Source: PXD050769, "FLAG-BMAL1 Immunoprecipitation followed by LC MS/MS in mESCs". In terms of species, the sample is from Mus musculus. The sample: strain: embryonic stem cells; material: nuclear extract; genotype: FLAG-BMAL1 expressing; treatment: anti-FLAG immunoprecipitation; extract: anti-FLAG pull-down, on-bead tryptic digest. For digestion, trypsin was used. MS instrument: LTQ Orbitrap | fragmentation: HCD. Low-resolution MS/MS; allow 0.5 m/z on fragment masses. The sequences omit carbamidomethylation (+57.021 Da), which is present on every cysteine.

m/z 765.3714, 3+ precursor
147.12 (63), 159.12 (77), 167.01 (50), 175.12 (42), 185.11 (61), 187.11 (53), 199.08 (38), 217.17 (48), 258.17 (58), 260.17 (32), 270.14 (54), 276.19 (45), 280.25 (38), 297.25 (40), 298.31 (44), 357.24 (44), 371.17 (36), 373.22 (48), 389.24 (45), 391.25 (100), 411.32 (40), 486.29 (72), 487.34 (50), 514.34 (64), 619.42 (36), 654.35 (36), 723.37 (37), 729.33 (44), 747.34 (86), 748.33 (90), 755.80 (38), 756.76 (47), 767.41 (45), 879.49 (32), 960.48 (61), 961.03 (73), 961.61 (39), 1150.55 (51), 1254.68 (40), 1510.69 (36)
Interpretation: ASESPSLIACQGNTTEEKPFK
Confidence: strong
Matched intensity: 36%; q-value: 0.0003; Protein: Zinc finger protein 7 (Zfp7, Q3TFZ4); Protein positions: 393-413; Order not fixed by the main ion series: A1-S2, E3-S4, P5-I8, A9-Q11, G12-T15, E16-K18, P19-F20
Peak assignments: y1 +K = 147.12, y3 +PF = 391.25, y6²⁺ +EEK = 389.24, y10 = 1150.55, y13²⁺ +ACQ = 755.80, y17²⁺ = 960.48, b2 +AS = 159.12, y2-H2O = 276.19, y3-H2O = 373.22, b3-H2O = 270.14, b7-H2O = 654.35, b8-H2O = 767.41, b17-H2O²⁺ = 879.49, a3 = 260.17